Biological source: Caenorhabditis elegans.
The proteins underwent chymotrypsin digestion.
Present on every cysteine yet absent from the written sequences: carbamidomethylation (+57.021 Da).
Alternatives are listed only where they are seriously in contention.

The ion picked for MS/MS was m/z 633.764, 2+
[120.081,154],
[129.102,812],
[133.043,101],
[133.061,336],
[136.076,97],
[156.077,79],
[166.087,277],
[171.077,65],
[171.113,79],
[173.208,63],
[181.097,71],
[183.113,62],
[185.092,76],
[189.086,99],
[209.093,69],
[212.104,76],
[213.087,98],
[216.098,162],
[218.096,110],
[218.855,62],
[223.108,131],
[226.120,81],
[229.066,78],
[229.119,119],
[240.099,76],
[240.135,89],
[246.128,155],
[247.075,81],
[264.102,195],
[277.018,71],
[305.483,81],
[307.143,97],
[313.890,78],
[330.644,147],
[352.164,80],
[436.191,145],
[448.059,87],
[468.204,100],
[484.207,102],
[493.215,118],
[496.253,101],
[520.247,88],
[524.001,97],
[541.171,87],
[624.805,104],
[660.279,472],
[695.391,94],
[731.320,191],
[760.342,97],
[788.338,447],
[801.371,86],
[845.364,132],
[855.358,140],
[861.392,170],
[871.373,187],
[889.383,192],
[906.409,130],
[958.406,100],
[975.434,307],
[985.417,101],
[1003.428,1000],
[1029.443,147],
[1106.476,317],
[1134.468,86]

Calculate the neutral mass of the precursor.
1265.513 Da, obtained as 2 × (m/z − 1.00728).

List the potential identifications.
CIRDDAGTNMN
Estimated confidence: confident, 99%

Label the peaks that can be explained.
a1 133.043 | y1 133.061 | int(TN) 216.098 | a2 246.128 | y2-NH3 247.075 | y2 264.102 | b5^2 330.644 | b8-H2O^2 436.191 | b9-H2O^2 493.215 | b5 660.279 | b6 731.320 | a7 760.342 | b7 788.338 | a8 861.392 | b8-H2O 871.373 | b8 889.383 | a9 975.434 | b9-H2O 985.417 | b9 1003.428 | a10 1106.476 | b10 1134.468

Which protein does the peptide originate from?
Uncharacterized protein C44B7.5 (C44B7.5, Q18594), residues 96 to 106.

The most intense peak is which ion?
The peak at m/z 1003.428 is the ion b9, which here means the first 9 residues (CIRDDAGTN), charge 1+.